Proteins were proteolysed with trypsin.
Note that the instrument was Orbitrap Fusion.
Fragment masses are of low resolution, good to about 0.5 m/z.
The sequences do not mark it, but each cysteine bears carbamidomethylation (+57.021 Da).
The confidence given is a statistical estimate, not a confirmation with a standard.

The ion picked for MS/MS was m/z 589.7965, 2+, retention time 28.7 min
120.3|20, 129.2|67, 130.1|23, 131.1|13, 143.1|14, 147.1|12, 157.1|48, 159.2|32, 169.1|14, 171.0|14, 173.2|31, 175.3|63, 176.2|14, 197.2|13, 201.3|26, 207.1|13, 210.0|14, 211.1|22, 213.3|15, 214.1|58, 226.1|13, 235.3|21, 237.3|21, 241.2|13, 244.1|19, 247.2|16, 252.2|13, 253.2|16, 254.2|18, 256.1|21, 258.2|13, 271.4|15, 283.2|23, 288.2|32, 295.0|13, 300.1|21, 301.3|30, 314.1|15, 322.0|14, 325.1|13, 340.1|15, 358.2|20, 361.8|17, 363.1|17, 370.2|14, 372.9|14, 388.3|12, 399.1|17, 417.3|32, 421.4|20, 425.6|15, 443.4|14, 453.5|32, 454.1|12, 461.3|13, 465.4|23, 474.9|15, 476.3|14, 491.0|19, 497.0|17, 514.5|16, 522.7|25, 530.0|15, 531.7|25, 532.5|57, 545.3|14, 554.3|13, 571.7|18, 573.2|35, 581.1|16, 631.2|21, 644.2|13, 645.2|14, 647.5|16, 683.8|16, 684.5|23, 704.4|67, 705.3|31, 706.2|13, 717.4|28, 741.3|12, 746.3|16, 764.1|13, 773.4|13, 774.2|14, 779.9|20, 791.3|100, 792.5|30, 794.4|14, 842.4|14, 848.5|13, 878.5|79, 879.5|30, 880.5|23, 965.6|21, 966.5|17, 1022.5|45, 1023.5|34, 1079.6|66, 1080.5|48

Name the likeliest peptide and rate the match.
VGGSSSGDLMIR - 99%

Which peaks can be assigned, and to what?
175.3 = y1 | 288.2 = y2 | 532.5 = y4 | 647.5 = y5 | 704.4 = y6 | 791.3 = y7 | 878.5 = y8 | 965.6 = y9 | 1022.5 = y10 | 1079.6 = y11 | 157.1 = b2 | 214.1 = b3 | 301.3 = b4 | 388.3 = b5 | 283.2 = b4-H2O | 370.2 = b5-H2O | 129.2 = a2 | 581.1 = precursor-H2O²⁺ | 705.3 = y6 M+1 | 792.5 = y7 M+1 | 879.5 = y8 M+1 | 1023.5 = y10 M+1 | 1080.5 = y11 M+1

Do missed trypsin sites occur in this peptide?
None.

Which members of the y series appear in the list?
y1, y2, y4, y5, y6, y7, y8, y9, y10 and y11.

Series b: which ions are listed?
b2, b3, b4 and b5.

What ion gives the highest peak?
The peak at m/z 791.3 is assigned to y7, which represents the last 7 residues (SGDLMIR), charge 1+.